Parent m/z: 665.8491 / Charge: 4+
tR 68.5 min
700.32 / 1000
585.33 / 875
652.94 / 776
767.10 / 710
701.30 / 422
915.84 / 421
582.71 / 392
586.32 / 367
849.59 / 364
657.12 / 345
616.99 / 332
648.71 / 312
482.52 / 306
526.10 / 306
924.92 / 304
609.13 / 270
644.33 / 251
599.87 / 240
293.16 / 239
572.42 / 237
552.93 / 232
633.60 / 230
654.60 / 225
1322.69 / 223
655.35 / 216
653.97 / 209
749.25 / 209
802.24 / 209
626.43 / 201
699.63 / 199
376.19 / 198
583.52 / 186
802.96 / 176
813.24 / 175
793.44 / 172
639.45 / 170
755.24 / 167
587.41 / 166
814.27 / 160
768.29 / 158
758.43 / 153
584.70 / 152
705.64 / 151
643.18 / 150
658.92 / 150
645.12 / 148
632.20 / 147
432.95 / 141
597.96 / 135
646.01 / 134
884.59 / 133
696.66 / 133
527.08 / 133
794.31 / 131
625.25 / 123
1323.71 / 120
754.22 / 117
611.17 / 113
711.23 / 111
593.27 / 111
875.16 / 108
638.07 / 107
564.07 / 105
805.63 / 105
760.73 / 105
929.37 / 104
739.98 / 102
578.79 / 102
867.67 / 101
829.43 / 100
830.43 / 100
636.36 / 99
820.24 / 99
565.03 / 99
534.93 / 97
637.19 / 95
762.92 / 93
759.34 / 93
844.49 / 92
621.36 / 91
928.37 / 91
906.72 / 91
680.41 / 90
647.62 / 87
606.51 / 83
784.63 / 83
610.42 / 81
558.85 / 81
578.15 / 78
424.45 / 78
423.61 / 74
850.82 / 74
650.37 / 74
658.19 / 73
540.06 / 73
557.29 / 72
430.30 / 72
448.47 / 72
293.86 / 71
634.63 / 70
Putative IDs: {"[TMT6plex]-SLYSSPVNSSAPLAEDIDPELAR": "confident, 99%"}
PTMs: a TMT 6/10/11-plex tag on the N-terminus; Formula: C113[13C]4H187N28[15N]O41; Theoretical neutral mass: 2659.3544 Da; Share of listed intensity explained: 33%; Bond coverage: 12 of 22; Neutral mass: 2659.367 Da; Termini: one end was not made by the enzyme; Stretches of unproven order: S1-L2, S5-V7, N8-S10, A14-E15, P19-R23
Labelled peaks: 430.30 b2; 585.33 y5; 586.32 y5 13C; 593.27 b3; 621.36 y11 2+; 652.94 b11-H2O 2+; 680.41 b4; 700.32 y6; 701.30 y6 13C; 705.64 y13 2+; 749.25 y14 2+ or b5-H2O; 767.10 b13 2+; 813.24 y7; 849.59 y16 2+; 924.92 b16 2+; 928.37 y8; 1322.69 b11; 1323.71 b11 13C

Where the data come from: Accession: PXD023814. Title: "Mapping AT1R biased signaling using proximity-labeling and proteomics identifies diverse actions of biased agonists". Origin (species): Homo sapiens. The sample: material: cells (streptavidin-enriched proximity-labeled proteins); genotype: doxycycline-inducible AT1R-APEX overexpression; extract: biotin-streptavidin enrichment; method: TMT multiplexed labeling, Orbitrap. For digestion, trypsin was used. Acquired with CID fragmentation. Fragment tolerance: 0.5 m/z.